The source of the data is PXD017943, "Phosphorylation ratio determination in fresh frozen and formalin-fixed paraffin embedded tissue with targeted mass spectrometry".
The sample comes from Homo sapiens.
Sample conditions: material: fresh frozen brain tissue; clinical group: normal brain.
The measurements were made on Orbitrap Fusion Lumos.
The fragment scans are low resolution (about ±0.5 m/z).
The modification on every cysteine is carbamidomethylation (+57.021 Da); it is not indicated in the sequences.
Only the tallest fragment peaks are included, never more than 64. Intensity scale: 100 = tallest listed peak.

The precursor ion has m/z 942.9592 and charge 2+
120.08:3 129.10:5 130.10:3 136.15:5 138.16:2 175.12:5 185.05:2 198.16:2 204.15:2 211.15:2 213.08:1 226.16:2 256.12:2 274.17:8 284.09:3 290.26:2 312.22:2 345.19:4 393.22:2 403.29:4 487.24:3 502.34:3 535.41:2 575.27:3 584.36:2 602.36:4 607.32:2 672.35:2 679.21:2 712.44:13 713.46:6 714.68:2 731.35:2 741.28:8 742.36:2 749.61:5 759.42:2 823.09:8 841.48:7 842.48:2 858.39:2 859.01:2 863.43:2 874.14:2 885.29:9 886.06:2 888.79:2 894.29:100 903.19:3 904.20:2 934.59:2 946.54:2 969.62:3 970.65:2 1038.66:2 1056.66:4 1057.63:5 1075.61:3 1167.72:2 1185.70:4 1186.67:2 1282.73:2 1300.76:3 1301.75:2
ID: AAFS[Phospho]KDESKEPIVEVR (confidence 98%)
Modifications: phosphorylation on S4; Calculated mass: 1883.9030 Da; Intensity explained: 67%; Protein: Neural cell adhesion molecule 1 (NCAM1, P13591); Observed mass: 1883.904 Da; Order not shown by the fragments: A1-K5, P11-I12
What each peak is: 894.29 is precursor-H3PO4^2, 712.44 is y6, 823.09 is y14-H3PO4^2, 274.17 is y2, 841.48 is y7, 713.46 is y6 isotope, 175.12 is y1, 749.61 is y13-H3PO4^2, 1185.70 is y10, 602.36 is b6-H3PO4, 403.29 is y3, 1056.66 is y9, 969.62 is y8, 1300.76 is y11, 487.24 is b5-H3PO4, 120.08 is imm. F, 502.34 is y4, 1075.61 is b10-H3PO4, 731.35 is b7-H3PO4, 946.54 is b9-H3PO4, 1167.72 is y10-H2O, 1301.75 is y11 isotope, 842.48 is y7 isotope, 970.65 is y8 isotope, 1186.67 is y10 isotope